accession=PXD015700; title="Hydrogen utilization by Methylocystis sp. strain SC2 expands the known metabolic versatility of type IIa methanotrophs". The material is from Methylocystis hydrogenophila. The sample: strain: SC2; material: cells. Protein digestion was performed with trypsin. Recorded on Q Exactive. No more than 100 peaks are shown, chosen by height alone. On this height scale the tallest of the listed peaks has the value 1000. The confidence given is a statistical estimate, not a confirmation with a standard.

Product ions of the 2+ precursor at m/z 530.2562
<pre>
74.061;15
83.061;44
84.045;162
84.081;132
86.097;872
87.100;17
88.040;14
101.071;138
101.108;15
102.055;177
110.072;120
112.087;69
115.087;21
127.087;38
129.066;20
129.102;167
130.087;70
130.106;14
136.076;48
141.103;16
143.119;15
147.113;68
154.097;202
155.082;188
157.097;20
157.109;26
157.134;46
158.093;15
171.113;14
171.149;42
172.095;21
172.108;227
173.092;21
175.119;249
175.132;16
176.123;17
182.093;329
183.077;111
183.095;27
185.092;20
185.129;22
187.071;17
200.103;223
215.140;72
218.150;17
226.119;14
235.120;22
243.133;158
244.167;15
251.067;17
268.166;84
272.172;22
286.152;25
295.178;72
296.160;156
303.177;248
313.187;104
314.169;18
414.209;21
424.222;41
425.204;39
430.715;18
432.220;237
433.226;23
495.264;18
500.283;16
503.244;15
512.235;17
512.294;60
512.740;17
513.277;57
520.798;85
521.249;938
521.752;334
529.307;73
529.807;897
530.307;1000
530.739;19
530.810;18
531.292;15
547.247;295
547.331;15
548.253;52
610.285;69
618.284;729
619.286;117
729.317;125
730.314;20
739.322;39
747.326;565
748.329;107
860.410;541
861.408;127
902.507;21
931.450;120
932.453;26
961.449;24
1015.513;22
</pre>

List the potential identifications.
QALEADEQR
Confidence in the match: 99%
Also possible: nothing close

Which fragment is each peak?
521.249,parent-H2O^2
86.097,imm L/I
618.284,y5
747.326,y6
860.410,y7
521.752,parent-H2O^2 M+1
182.093,b2-H2O
547.247,y4
175.119,y1
303.177,y2
432.220,y3
172.108,a2
200.103,b2
102.055,imm E
84.045,imm E-H2O
243.133,internal LE
296.160,b3-NH3
101.071,a1
861.408,y7 M+1
729.317,y6-H2O
931.450,y8
619.286,y5 M+1
183.077,b2-NH3
748.329,y6 M+1
313.187,b3
215.140,internal LE-CO
295.178,b3-H2O
610.285,b6-H2O
112.087,imm R-NH3
548.253,y4 M+1
157.134,internal AL-CO
424.222,b4-H2O
425.204,b4-NH3
739.322,b7-H2O
183.095,b2-H2O M+1
932.453,y8 M+1
157.109,y1-H2O
286.152,y2-NH3
433.226,y3 M+1
185.129,internal AL
414.209,y3-H2O
314.169,internal ALE
187.071,internal AD
87.100,imm L/I M+1
176.123,y1 M+1
158.093,y1-NH3
88.040,imm D

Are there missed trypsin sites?
Count: 0.

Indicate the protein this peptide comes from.
Chromosome partition protein Smc (smc, A0A9W6LT79, Methylocystis echinoides), residues 301 to 309 (not unique: other genes encoding it, 1).